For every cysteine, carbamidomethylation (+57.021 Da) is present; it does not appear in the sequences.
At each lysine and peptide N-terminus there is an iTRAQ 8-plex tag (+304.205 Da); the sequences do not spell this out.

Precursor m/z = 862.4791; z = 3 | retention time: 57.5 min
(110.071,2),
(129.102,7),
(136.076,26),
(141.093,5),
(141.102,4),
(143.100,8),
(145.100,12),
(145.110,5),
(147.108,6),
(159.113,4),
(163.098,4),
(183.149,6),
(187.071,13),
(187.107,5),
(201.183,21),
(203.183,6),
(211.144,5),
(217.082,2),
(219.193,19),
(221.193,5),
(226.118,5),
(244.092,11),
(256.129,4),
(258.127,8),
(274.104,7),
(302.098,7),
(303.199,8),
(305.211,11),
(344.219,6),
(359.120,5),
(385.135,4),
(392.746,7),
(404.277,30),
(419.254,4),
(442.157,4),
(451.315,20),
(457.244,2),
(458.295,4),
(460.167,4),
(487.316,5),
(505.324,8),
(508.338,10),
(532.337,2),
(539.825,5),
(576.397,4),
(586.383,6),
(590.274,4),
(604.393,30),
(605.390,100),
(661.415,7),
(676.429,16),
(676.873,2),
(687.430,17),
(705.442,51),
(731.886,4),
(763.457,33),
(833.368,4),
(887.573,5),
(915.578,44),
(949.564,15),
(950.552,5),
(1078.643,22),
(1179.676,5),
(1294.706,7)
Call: VTVTPIYTDGEGVSVSAPGK
Assignment confidence: very strong
Other candidates: none in contention
Modifications: only the fixed ones; Molecular formula: C101[13C]14H189N27[15N]2O37; Calculated monoisotopic mass: 2584.4210 Da; Precursor error: -2.1 ppm; Intensity explained: 75%; Cleavages seen: 14 of 19; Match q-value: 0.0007
Assigned peaks: 451.32 y1, 508.34 y2, 605.39 y3, 303.20 y3(2+), 676.43 y4, 763.46 y5, 949.56 y7, 404.28 b1, 505.32 b2, 604.39 b3, 705.44 b4, 915.58 b6, 1078.64 b7, 1179.68 b8, 1294.71 b9, 487.32 b2-H2O, 586.38 b3-H2O, 687.43 b4-H2O, 576.40 a3, 159.11 internal-VS-CO, 183.15 internal-PI-CO, 187.07 internal-GE, 187.11 internal-VS, 211.14 internal-PI, 217.08 internal-TD, 226.12 internal-APG, 244.09 internal-GEG, 256.13 internal-SAP, 274.10 internal-TDG, 302.10 internal-DGE, 359.12 internal-DGEG, 136.08 immonium Y, 305.21 cleaved tag

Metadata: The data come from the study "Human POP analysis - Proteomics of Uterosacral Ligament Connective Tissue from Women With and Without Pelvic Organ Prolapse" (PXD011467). Sample origin: Homo sapiens. Recorded for this sample: material: uterosacral ligament connective tissue. Digestion enzyme: trypsin. The instrument in this experiment was Q Exactive.